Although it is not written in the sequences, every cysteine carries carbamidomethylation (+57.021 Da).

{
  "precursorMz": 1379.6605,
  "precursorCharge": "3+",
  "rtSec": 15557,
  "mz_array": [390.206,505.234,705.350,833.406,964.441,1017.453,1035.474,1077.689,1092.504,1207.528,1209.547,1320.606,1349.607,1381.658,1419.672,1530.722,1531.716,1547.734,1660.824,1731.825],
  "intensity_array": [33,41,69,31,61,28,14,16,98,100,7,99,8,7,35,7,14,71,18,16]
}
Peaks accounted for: {"y3": 390.206, "y4": 505.234, "y6": 705.350, "y7": 833.406, "y8": 964.441, "b10-H2O": 1017.453, "y10": 1092.504, "y11": 1207.528, "y12": 1320.606, "b13": 1349.607, "y13": 1419.672, "y14-NH3": 1530.722, "y14": 1547.734, "y15": 1660.824}
ID: TSAVEMESTVSNLNITDAQSAQQAIQVLDGAMQSLDSQR
Assignment confidence: 90%
PTMs: none | Molecular formula: C168H282N50O67S2 | Matched intensity: 90% | Bond coverage: 12 of 38 | Source protein: Flagellin (fliC, Q88ES5) | Measured neutral mass: 4135.960 Da | Order taken from the database: T1-L13, N14-A24, G30-A31, S34-L35, S37-R39

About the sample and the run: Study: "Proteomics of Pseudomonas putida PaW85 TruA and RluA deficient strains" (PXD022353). Sampled organism(s): Pseudomonas putida KT2440. Sample details: strain: PaW85 (KT2440 isogenic); material: whole cells; genotype: wild type; medium: M9 glucose + casamino acids; time: mid-log phase. Protein digestion was performed with trypsin. Acquisition instrument: LTQ Orbitrap XL.